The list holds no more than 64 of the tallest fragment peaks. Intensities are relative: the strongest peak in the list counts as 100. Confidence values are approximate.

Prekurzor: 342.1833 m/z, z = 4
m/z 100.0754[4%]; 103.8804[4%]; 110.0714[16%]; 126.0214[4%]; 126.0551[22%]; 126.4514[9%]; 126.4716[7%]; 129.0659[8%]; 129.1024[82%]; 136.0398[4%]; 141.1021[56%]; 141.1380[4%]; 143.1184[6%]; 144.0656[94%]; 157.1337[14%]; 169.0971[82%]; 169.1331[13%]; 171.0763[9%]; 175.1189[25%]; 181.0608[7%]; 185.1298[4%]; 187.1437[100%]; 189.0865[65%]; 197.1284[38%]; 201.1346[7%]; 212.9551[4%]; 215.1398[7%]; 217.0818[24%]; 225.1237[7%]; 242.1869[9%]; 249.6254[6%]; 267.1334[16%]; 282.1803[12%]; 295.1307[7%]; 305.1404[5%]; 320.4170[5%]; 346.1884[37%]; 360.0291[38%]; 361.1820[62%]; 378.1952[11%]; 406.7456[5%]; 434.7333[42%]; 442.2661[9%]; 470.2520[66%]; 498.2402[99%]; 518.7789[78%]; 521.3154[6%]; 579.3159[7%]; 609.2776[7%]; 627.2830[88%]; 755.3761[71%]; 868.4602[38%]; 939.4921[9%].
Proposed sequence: DTIPALKEHGER (prob. 0.99)
Modified residues: none; Theoretical neutral mass: 1364.7048 Da; Error: -0.5 ppm; Explained intensity: 71%; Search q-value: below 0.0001; Protein: nitric oxide dioxygenase (SMACR_04993, A0A8S9A2Z9); Protein's organism: Sordaria macrospora
Peak identities: y1 = 175.1189, y3 = 361.1820, y4 = 498.2402, y4++ = 249.6254, y5 = 627.2830, y6 = 755.3761, y6++ = 378.1952, y7++ = 434.7333, y8 = 939.4921, y8++ = 470.2520, y9++ = 518.7789, y9+++ = 346.1884, b2 = 217.0818, y5-H2O = 609.2776, y5-H2O++ = 305.1404, a2 = 189.0865, internal-PA-CO = 141.1021, internal-AL-CO = 157.1337, internal-PA = 169.0971, internal-AL = 185.1298, internal-TI-CO = 187.1437, internal-TI-H2O = 197.1284, internal-TI = 215.1398, internal-LK = 242.1869, internal-IPA = 282.1803, internal-ALKE = 442.2661, imm. H = 110.0714

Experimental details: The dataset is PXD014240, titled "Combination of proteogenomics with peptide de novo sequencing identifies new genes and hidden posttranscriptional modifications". The sample material stems from Sordaria macrospora. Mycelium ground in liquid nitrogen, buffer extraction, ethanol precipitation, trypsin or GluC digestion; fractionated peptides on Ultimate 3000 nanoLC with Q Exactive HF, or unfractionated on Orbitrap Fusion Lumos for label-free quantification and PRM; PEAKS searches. Experimental condition: strain: R19027 (wild type); genotype: wild type; genome: PRJNA391581; material: mycelium; time: 7 days; medium: BMM liquid medium; method: trypsin digestion, pH 8. The enzyme used for digestion was trypsin.